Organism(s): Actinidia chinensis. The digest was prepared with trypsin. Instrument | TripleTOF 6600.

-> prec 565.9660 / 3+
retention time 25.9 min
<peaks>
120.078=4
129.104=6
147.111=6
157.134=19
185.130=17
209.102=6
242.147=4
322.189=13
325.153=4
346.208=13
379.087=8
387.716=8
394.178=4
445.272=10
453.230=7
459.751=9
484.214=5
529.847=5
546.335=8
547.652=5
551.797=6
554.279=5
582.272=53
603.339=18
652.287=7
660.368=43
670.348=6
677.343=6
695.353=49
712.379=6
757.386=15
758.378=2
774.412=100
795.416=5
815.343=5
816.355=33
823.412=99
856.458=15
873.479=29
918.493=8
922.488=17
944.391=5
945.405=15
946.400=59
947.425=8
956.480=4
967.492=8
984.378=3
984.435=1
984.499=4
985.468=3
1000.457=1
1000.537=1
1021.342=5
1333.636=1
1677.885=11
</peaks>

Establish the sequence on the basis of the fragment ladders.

A precursor at m/z 565.9660 with charge 3+ means a neutral mass of 1694.876 Da.

Stepping through the y ions from the C-terminus, beginning from water plus a proton (19.018):
y1 147.111: +128.093 = K
y3 346.208: +199.097 = possibly A + Q (order not shown)
y4 445.272: +99.064 = V
y5 546.335: +101.063 = T
y6 603.339: +57.004 = G
y7 660.368: +57.029 = G
y8 774.412: +114.044 = N
y9 873.479: +99.067 = V
Mass difference, last y ion to MH+: 822.40 = residues left unassigned

For the b series, read from the N-terminus and start from a proton (1.007):
b2 209.102: +208.095 = possibly A + H (order not shown)
b3 322.189: +113.087 = L/I
b4 453.230: +131.041 = M
b5 582.272: +129.042 = E
b6 695.353: +113.081 = L/I
b7 823.412: +128.059 = Q
b8 922.488: +99.076 = V

Partial sequence: {208.095}LMELQVNGGTV{199.097}K. L = Leu or Ile.

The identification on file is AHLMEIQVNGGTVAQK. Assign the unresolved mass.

208.095 Da is AH, whose residues add up to 208.096.
199.097 Da is AQ, whose residues add up to 199.096.
The peptide's calculated mass is 1694.877 Da.

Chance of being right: 99%
Fragment ions: 129.104: y1-H2O+; 147.111: y1+; 209.102: b2+; 322.189: b3+; 346.208: y3+; 387.716: y8++; 445.272: y4+; 453.230: b4+; 546.335: y5+; 554.279: a5+; 582.272: b5+; 603.339: y6+; 660.368: y7+; 677.343: b6-H2O+; 695.353: b6+; 757.386: y8-NH3+; 774.412: y8+; 795.416: a7+; 823.412: b7+; 856.458: y9-NH3+; 873.479: y9+; 922.488: b8+; 984.499: y10-NH3+; 1333.636: b13-NH3+